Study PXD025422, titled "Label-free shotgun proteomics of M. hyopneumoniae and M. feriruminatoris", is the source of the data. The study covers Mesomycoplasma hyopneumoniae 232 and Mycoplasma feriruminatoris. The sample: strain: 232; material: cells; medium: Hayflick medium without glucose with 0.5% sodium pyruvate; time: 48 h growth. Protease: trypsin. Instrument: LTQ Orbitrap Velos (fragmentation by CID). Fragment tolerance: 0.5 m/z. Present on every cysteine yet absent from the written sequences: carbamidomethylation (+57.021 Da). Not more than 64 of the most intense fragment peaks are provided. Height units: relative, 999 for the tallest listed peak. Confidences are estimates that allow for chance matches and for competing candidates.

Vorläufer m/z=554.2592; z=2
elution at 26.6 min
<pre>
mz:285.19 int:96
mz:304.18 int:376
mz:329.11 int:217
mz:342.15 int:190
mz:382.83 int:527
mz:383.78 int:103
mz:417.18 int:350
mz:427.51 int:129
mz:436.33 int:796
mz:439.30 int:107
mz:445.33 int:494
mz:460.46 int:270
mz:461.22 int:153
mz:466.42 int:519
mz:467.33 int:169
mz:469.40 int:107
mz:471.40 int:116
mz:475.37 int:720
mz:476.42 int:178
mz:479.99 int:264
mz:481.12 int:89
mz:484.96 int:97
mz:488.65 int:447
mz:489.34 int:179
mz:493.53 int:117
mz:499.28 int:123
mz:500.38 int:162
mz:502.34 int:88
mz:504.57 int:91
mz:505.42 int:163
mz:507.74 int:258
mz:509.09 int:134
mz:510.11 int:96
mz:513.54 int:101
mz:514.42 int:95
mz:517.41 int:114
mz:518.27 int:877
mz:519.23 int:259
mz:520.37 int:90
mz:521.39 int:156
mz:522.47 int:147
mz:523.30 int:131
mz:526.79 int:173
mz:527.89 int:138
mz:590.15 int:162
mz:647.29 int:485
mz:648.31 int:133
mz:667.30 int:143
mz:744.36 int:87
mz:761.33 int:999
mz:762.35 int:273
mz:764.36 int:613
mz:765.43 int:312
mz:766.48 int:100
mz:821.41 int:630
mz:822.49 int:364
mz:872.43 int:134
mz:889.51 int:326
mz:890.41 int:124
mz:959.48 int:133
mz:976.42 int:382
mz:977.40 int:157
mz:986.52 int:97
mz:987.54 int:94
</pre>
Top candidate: MSQNETIER (99%)
Modifications: none | Molecular formula: C43H74N14O18S | Precursor mass error: +1.1 ppm | Cleavages seen: 7 of 8 | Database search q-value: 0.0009 | Measured neutral mass: 1106.504 Da
Peak labels: 304.18 is y2 | 329.11 is b3-H2O | 417.18 is y3 | 445.33 is y7++ | 488.65 is y8++ | 518.27 is y4 | 519.23 is y4 isotope | 590.15 is b5 | 647.29 is y5 | 648.31 is y5 isotope | 744.36 is y6-NH3 | 761.33 is y6 | 762.35 is y6 isotope | 889.51 is y7 | 890.41 is y7 isotope | 976.42 is y8 | 977.40 is y8 isotope